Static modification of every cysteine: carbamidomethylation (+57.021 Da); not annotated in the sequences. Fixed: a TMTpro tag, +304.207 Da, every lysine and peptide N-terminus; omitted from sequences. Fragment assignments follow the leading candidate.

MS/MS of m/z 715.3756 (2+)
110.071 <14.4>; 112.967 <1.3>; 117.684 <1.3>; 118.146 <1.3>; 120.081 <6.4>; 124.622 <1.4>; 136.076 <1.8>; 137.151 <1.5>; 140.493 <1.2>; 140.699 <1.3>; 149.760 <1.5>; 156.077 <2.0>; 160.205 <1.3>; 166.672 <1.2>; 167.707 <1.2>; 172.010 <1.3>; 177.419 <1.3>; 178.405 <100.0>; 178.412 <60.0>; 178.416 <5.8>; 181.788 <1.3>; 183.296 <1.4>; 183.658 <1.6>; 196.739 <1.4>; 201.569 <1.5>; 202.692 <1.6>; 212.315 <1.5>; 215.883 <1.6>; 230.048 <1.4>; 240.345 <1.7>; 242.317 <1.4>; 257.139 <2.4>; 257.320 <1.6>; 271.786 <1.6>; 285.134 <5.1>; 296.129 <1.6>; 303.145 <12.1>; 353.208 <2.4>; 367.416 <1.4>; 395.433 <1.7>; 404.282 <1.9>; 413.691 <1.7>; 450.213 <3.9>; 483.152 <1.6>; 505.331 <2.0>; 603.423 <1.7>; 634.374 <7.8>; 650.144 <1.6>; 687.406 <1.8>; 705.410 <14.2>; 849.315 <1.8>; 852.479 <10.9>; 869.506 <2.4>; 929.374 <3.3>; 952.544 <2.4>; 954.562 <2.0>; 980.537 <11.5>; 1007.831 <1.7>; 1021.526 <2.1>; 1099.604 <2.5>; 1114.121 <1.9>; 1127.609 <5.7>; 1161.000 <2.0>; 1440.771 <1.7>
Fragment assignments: imm. H at 110.07 | imm. F at 120.08 | y2-H2O at 285.13 | y2 at 303.15 | b1 at 404.28 | y3 at 450.21 | b2 at 505.33 | b3 at 634.37 | b4-H2O at 687.41 | b4 at 705.41 | b5 at 852.48 | a6 at 952.54 | b6 at 980.54 | a7 at 1099.60 | b7 at 1127.61
Proposed peptides:
* VTEAFQFHF - 0.99
Elemental formula: C63[13C]7H97N13[15N]2O17 | Calculated mass: 1428.7362 Da | Precursor error: +0.3 ppm | Matched intensity: 30% | From protein: D-3-phosphoglycerate dehydrogenase (PHGDH, O43175) | Organism: Homo sapiens | Neutral mass: 1428.737 Da | Peptide ends: one end was not made by the enzyme

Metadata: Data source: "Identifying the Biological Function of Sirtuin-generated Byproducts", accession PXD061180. The material is from Homo sapiens. Conditions of this sample: strain: HCT116; material: cell lysate; extract: soluble fraction after 48-58 °C heat gradient; multiplexed treatments: water control, O-acetyl-ADP-ribose, ADP-ribose, nicotinamide, NAD, AMP (1 mM each). The digestion used trypsin. The measurements used Orbitrap Fusion Lumos as the mass spectrometer and HCD for fragmentation.